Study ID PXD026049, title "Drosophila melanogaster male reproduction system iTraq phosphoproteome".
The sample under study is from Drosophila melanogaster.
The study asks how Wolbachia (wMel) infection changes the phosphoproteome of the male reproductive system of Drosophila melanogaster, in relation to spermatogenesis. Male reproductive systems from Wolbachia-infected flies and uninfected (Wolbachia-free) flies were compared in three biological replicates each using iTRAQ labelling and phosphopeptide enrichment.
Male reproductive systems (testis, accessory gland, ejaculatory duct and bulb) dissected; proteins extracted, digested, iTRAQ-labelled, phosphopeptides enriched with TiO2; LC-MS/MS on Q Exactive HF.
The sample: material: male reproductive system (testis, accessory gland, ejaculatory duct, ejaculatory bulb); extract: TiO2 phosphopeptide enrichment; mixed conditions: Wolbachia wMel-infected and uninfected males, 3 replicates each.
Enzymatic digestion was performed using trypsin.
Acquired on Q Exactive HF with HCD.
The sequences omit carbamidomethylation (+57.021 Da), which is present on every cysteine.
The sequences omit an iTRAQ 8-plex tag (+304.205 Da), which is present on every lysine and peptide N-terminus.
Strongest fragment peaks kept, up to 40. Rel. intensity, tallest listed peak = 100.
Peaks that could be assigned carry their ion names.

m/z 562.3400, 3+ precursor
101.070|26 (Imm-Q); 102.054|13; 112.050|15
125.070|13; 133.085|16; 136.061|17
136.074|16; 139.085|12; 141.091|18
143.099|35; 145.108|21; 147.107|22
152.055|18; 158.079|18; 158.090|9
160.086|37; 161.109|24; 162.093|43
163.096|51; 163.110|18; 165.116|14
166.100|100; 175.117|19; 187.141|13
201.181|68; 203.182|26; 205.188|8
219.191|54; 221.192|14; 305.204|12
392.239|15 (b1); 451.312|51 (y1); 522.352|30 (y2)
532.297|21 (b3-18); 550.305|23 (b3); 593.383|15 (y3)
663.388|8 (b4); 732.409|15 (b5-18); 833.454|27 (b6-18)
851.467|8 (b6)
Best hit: SASLSTLQAAK (99%)
Formula: C59[13C]14H129N19[15N]2O23; Intensity explained: 24%; Bond coverage: 7 of 10; From protein: Ejaculatory bulb-specific protein 1 (Ebp, Q9U6L5); Location: 66-76; Cleavage: one end was not made by the enzyme; Residues the ladder does not order: A2-S3, S5-T6, L7-Q8